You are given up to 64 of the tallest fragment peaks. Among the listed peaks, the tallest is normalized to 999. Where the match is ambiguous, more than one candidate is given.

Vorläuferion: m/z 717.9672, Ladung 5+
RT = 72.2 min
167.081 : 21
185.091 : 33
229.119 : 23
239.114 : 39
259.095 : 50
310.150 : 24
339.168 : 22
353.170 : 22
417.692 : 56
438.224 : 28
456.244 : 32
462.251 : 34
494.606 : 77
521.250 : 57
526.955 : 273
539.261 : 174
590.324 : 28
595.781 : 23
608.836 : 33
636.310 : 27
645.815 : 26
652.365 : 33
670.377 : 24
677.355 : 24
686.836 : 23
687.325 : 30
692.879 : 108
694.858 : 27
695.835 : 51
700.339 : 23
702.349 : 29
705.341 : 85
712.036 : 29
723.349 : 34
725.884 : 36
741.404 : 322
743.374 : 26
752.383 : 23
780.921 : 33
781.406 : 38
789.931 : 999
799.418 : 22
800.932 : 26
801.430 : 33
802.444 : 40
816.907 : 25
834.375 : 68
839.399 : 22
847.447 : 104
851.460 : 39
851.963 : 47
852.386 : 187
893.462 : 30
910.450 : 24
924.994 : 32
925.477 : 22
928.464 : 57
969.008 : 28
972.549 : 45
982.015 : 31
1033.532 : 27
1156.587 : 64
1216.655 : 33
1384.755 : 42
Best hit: THAAGTPSEPSATVTIEELDPPPAPTLTVDRESAK (0.90)
Monoisotopic mass: 3584.7846 Da | Error: +4.2 ppm | Share of listed intensity explained: 77% | Bonds covered: 13 of 34 | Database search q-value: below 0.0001 | Measured neutral mass: 3584.800 Da
Ions assigned:
167.081 : 21 "internal PS-H2O"
185.091 : 33 "internal PS"
229.119 : 23 "internal LD"
239.114 : 39 "b2"
259.095 : 50 "internal EE"
310.150 : 24 "b3"
339.168 : 22 "unassigned"
353.170 : 22 "b8-H2O 2+"
417.692 : 56 "b9-H2O 2+"
438.224 : 28 "unassigned"
456.244 : 32 "internal PSATV"
462.251 : 34 "y13 3+"
494.606 : 77 "y14 3+"
521.250 : 57 "b6-H2O"
526.955 : 273 "y15 3+"
539.261 : 174 "b6"
590.324 : 28 "y5"
595.781 : 23 "b13-H2O 2+"
608.836 : 33 "y11 2+"
636.310 : 27 "b7"
645.815 : 26 "unassigned"
652.365 : 33 "unassigned"
670.377 : 24 "unassigned"
677.355 : 24 "unassigned"
686.836 : 23 "unassigned"
687.325 : 30 "unassigned"
692.879 : 108 "y13 2+"
694.858 : 27 "unassigned"
695.835 : 51 "b15-H2O 2+"
700.339 : 23 "unassigned"
702.349 : 29 "unassigned"
705.341 : 85 "y6"
712.036 : 29 "unassigned"
723.349 : 34 "b8"
725.884 : 36 "unassigned"
741.404 : 322 "y14 2+"
743.374 : 26 "unassigned"
752.383 : 23 "b16-H2O 2+"
780.921 : 33 "y15-H2O 2+"
781.406 : 38 "y15-NH3 2+"
789.931 : 999 "y15 2+"
799.418 : 22 "unassigned"
800.932 : 26 "unassigned"
801.430 : 33 "unassigned"
802.444 : 40 "unassigned"
816.907 : 25 "b17-H2O 2+"
834.375 : 68 "b9-H2O"
839.399 : 22 "unassigned"
847.447 : 104 "y16 2+"
851.460 : 39 "unassigned"
851.963 : 47 "unassigned"
852.386 : 187 "b9"
893.462 : 30 "unassigned"
910.450 : 24 "unassigned"
924.994 : 32 "unassigned"
925.477 : 22 "unassigned"
928.464 : 57 "unassigned"
969.008 : 28 "unassigned"
972.549 : 45 "unassigned"
982.015 : 31 "unassigned"
1033.532 : 27 "unassigned"
1156.587 : 64 "unassigned"
1216.655 : 33 "y11"
1384.755 : 42 "y13"

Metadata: For digestion, trypsin was used. Run on Orbitrap Fusion Lumos, fragmented with HCD.